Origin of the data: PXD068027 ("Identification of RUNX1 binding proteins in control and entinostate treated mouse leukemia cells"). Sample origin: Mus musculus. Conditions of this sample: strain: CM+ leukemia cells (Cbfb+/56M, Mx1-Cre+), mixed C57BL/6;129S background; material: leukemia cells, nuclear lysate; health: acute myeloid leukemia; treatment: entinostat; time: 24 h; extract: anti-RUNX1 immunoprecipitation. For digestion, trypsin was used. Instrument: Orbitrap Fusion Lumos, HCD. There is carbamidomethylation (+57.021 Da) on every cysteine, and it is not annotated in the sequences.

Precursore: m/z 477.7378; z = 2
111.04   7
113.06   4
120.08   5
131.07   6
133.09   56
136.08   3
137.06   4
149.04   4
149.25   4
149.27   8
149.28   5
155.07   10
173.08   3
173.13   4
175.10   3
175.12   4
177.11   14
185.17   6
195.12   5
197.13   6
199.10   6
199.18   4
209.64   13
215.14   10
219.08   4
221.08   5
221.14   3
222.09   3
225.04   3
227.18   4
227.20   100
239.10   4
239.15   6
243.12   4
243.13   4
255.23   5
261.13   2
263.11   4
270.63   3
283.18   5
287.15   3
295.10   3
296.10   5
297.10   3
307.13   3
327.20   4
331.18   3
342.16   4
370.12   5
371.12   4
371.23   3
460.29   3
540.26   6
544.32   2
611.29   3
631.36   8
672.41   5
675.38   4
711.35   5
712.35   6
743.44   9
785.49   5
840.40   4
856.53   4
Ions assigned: nothing assigned
Assignment: unknown
Measured neutral mass: 953.461 Da